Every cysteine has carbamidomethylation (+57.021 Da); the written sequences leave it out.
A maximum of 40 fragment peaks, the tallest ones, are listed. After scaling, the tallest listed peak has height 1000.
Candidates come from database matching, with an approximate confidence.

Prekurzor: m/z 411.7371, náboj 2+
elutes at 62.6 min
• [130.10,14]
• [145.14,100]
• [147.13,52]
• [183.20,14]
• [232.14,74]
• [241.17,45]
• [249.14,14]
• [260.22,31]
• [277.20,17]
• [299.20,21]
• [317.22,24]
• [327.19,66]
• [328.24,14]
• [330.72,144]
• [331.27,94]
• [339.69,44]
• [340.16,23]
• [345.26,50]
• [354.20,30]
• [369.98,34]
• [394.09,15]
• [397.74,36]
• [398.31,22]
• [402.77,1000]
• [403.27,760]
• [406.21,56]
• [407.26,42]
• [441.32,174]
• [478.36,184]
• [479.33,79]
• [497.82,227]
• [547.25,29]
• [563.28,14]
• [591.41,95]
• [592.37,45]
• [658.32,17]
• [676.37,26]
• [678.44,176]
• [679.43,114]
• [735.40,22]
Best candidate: SGSIAFLK (99%)
Mods: none
Monoisotopic mass: 821.4647 Da
Error: -6.1 ppm
Share of listed intensity explained: 57%
From protein: H(+)-exporting diphosphatase (AB1Y20_003728, A0AB34J831)
Position in protein: 55-62
Neutral mass: 821.460 Da
Residues whose order the peaks leave open: none
Fragment annotation:
m/z 402.77: precursor-H2O 2+
m/z 478.36: y(4)
m/z 678.44: y(6)
m/z 330.72: y(6)-H2O 2+
m/z 145.14: b(2)
m/z 591.41: y(5)
m/z 479.33: y(4) isotope
m/z 232.14: b(3)
m/z 327.19: b(4)-H2O
m/z 147.13: y(1)
m/z 345.26: b(4)
m/z 592.37: y(5) isotope
m/z 339.69: y(6) 2+
m/z 407.26: y(3)
m/z 260.22: y(2)
m/z 676.37: b(7)
m/z 317.22: a(4)
m/z 398.31: b(5)-H2O
m/z 735.40: y(7)
m/z 563.28: b(6)

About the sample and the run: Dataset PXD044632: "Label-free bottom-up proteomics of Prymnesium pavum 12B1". The sample comes from Prymnesium parvum. Sample conditions: strain: 12B1; material: lyophilized cell pellet; extract: tryptic peptides (urea/SDS lysate). The enzyme used for digestion was trypsin. Fragmentation: CID; instrument: Orbitrap Fusion. Fragment tolerance: 0.5 m/z.